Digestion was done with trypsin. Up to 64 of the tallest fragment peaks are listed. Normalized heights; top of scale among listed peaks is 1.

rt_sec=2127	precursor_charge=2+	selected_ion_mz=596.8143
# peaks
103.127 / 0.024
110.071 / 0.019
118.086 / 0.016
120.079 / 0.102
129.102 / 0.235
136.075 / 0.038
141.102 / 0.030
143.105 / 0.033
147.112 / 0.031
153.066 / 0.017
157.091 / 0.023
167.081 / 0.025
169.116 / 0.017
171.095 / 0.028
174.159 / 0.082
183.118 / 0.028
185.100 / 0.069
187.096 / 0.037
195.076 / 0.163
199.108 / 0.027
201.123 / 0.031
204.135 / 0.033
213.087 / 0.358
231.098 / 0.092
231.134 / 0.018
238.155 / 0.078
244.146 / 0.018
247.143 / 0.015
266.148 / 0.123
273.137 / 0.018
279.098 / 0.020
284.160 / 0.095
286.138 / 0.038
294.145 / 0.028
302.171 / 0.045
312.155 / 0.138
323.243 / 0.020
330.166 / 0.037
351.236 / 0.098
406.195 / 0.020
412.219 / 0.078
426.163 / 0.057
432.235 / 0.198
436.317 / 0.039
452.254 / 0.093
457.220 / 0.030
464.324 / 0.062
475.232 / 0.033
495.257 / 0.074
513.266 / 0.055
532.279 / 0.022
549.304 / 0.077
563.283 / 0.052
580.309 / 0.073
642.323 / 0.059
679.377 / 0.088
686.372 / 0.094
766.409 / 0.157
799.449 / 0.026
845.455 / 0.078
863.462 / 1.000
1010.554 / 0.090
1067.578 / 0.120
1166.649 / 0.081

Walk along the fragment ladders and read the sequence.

The precursor has m/z 596.8143 and charge 2+, which gives a neutral mass of 1191.614 Da.

With water plus a proton (19.018) as the starting point, the y ladder from the C-terminus reads:
y1 147.112: +128.094 = K
y2 204.135: +57.023 = G
y4 452.254: +248.119 = possibly F + T (order not shown)
y5 580.309: +128.055 = Q
y6 679.377: +99.068 = V
y7 766.409: +87.032 = S
y8 863.462: +97.053 = P
MH+ - last y ion: 329.16 = a gap, left open

b ladder, read from the N-terminal end, beginning with a proton (1.007):
b2 231.098: +230.091 = possibly E + T, or M + V (order not shown)
b3 330.166: +99.068 = V

Sequence with mass gaps: {230.091}VPSVQ{248.119}GK.

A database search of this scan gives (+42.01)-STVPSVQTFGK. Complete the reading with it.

Gap 230.091 -> (+42.01)-ST (230.090)
Gap 248.119 -> TF (248.116)
Total: 1191.614 Da calculated, 1191.614 Da from the precursor.

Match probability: 0.99
Identified fragments: immonium F = 120.079, y(1)-18 = 129.102, y(1) = 147.112, internal TV = 201.123, y(2) = 204.135, b(2)-18 = 213.087, b(2) = 231.098, internal VPS-18 = 266.148, internal VPS = 284.160, a(3) = 302.171, b(3)-18 = 312.155, b(3) = 330.166, internal PSVQ = 412.219, y(8)^2 = 432.235, y(4) = 452.254, internal PSVQT = 513.266, y(5)-17 = 563.283, y(5) = 580.309, y(6) = 679.377, y(7) = 766.409, y(8)-18 = 845.455, y(8) = 863.462